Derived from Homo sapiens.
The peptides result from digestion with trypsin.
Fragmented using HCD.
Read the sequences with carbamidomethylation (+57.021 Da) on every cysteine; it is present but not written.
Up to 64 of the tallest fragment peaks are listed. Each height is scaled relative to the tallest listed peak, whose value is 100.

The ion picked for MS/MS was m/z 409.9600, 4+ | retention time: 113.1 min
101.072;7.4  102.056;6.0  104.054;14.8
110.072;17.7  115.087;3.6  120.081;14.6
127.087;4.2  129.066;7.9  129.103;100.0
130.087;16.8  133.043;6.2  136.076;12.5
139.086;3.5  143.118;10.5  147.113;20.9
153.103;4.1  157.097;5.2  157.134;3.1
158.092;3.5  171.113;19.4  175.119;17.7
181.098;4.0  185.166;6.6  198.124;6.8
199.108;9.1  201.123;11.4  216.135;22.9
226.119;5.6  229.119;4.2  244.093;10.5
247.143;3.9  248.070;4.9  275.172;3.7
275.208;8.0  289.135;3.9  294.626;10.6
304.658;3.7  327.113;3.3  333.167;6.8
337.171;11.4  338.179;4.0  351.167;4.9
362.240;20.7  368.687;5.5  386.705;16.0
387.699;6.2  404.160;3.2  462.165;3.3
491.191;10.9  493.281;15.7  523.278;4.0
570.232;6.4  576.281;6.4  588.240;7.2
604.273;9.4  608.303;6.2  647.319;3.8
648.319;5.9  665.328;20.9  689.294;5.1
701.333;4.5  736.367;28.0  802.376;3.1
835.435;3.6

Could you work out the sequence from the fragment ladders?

The precursor, m/z 409.9600 with charge state 4+, has neutral mass 1635.811 Da.

y ions read from the C-terminal end; the starting point is water plus a proton (19.018):
y1 147.113: +128.095 = K
y2 275.208: +128.095 = K
y3 362.240: +87.032 = S
y4 493.281: +131.041 = M
y5 608.303: +115.022 = D
y6 665.328: +57.025 = G
y7 736.367: +71.039 = A
y8 835.435: +99.068 = V
Interval from the last y ion to the full peptide (MH+): 801.38 = an unassigned stretch

b ladder (N-terminus first), start = proton (1.007):
b2 199.108: +198.101 = a gap (could be P + T, in either order)
b(n) 689.294: +490.186 = an unassigned stretch
b(n) 802.376: +113.082 = L/I

What the steps support is <gap 198.101><gap 490.186>LVAGDMSKK; they leave the rest open. L = Leu or Ile.

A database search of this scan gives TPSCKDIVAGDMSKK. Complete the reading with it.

Gap 198.101 -> TP (198.100)
Gap 490.186 -> SC[Carbamidomethyl]KD (490.185)
The peptide's calculated mass is 1635.796 Da.

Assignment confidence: fairly confident
Peak assignments: {"y1-H2O": 129.10, "y7": 736.37, "y1": 147.11, "y6": 665.33, "y3": 362.24, "a2": 171.11, "y1-NH3": 130.09, "y4": 493.28, "Imm-M": 104.05, "internal-SCKD": 491.19, "internal-AGD": 244.09, "b2": 199.11, "y2": 275.21, "y6++": 333.17, "Imm-C(cam)": 133.04, "y5": 608.30, "y7++": 368.69, "b6": 689.29, "internal-PSCKDI": 701.33, "b2-H2O": 181.10, "y4++": 247.14, "y6-H2O": 647.32, "y5++": 304.66, "y8": 835.44, "internal-CKD": 404.16, "b7": 802.38}